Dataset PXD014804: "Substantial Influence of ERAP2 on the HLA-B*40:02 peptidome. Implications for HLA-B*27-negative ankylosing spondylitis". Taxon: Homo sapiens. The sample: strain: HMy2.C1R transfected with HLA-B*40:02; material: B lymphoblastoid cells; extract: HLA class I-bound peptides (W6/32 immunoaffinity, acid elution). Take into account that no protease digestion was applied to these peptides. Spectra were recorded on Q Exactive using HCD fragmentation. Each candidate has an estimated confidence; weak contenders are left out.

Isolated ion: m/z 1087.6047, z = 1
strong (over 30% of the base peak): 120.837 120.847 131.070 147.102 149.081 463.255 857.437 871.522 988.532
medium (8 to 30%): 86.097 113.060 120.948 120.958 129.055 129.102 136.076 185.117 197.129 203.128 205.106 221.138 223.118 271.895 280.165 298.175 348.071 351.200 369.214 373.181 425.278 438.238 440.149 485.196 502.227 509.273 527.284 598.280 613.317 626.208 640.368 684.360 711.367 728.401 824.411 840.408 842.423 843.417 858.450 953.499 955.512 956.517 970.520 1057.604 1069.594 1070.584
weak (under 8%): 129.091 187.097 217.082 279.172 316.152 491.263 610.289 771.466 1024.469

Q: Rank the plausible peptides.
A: SERELLEIV 99%

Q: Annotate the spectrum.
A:
857.437 b7
871.522 y7
970.520 b8
840.408 b7-NH3
1069.594 precursor-H2O
86.097 immonium L/I
711.367 b6-NH3
598.280 b5-NH3
373.181 b3
502.227 b4
485.196 b4-NH3
953.499 b8-NH3
728.401 b6
1070.584 precursor-NH3
217.082 b2